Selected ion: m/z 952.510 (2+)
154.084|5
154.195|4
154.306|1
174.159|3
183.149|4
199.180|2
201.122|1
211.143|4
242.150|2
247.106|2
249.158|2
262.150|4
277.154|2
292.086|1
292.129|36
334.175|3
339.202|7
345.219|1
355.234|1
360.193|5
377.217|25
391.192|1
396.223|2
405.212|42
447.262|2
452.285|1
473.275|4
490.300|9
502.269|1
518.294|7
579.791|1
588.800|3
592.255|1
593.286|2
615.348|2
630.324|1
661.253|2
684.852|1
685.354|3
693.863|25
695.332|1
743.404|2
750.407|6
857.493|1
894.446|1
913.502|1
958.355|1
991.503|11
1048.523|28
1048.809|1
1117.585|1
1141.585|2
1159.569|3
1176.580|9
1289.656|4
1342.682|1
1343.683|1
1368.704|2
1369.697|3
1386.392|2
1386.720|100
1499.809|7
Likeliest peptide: AGYIIPLQGPSLTTTESR (almost certain)
Modifications: none
Matched intensity: 88%
Backbone bonds with an ion: 11 of 17
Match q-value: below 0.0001
Residues whose order the peaks leave open: A1-Y3, S11-T13, S17-R18
Matched peaks: 183.149: internal-IP-CO | 201.122: internal-SL | 211.143: internal-IP | 242.150: internal-LQ | 249.158: internal-YI-CO | 262.150: y2 | 277.154: internal-YI | 292.129: b3 | 334.175: internal-GYI | 339.202: internal-PLQ | 377.217: a4 | 391.192: y3 | 396.223: internal-PLQG | 405.212: b4 | 447.262: internal-GYII | 452.285: internal-IPLQ | 490.300: a5 | 518.294: b5 | 579.791: y11-H2O++ | 588.800: y11++ | 593.286: y5 | 615.348: b6 | 684.852: y13-H2O++ | 685.354: y13-NH3++ | 693.863: y13++ | 750.407: y14++ | 894.446: y8 | 913.502: b9 | 991.503: y9 | 1048.523: y10 | 1176.580: y11 | 1289.656: y12 | 1368.704: y13-H2O | 1369.697: y13-NH3 | 1386.720: y13 | 1499.809: y14

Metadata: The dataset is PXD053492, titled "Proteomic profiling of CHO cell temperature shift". The sample originates from Cricetulus griseus. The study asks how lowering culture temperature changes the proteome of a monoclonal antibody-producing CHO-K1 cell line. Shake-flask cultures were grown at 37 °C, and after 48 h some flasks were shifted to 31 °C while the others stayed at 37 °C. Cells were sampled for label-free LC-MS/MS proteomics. The sample: strain: CHO-K1 (monoclonal antibody producing); material: cells; medium: SFM-II; treatment: temperature shift to 31 °C. Digest: trypsin. Note that the data were acquired on Orbitrap Eclipse with HCD fragmentation.